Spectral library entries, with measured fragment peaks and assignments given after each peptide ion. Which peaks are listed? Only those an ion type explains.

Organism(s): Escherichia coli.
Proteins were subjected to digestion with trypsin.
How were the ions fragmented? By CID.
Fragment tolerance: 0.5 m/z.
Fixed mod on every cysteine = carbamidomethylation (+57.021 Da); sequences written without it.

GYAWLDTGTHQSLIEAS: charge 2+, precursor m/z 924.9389
mz[715.87]=1019 b13 2+
mz[772.54]=3396 b14 2+
mz[779.51]=929 y14 2+ or a7
mz[807.42]=1060 b7
mz[837.03]=5566 b15 2+
mz[846.52]=1758 b8-H2O
mz[872.55]=9999 b16 2+
mz[915.94]=2472 parent-H2O 2+
mz[968.48]=784 y9-NH3
mz[1143.52]=559 y11
mz[1258.55]=785 y12
mz[1371.64]=499 y13
mz[1430.69]=1731 b13
mz[1431.70]=955 b13 M+1
mz[1543.77]=3925 b14
mz[1544.82]=1230 b14 M+1
Certainty: secure